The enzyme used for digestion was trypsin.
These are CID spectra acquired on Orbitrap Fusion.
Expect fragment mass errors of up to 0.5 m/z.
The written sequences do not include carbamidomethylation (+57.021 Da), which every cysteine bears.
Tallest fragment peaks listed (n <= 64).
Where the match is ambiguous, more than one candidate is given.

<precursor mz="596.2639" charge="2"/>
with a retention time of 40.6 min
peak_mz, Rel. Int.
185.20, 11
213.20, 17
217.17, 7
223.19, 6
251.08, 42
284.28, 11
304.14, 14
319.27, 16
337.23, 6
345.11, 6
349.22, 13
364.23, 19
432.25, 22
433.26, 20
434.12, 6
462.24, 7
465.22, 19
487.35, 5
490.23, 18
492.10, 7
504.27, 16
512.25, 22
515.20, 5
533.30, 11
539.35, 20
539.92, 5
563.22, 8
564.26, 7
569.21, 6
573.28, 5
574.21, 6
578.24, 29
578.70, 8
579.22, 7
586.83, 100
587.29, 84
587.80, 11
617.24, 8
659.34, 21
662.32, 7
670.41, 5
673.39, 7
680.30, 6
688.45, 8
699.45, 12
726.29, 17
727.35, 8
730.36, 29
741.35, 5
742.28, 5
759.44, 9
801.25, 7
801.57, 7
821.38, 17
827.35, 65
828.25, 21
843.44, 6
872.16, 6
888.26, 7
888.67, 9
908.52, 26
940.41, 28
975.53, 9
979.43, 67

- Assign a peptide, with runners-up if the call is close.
  1. TDSSAAFYSSR (prob. 0.99)

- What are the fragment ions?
  y3 (349.22); y4 (512.25); y5 (659.34); y6 (730.36); y9 (975.53); b2 (217.17); b3 (304.14); b5 (462.24); b6 (533.30); b7 (680.30); b8 (843.44); b6-H2O (515.20); b7-H2O (662.32); precursor-H2O++ (586.83)

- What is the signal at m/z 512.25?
  The ion y4 gives the peak at m/z 512.25; it corresponds to the last 4 residues (YSSR), charge 1+.

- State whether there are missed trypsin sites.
  No, none.

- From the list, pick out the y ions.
  y3, y4, y5, y6 and y9.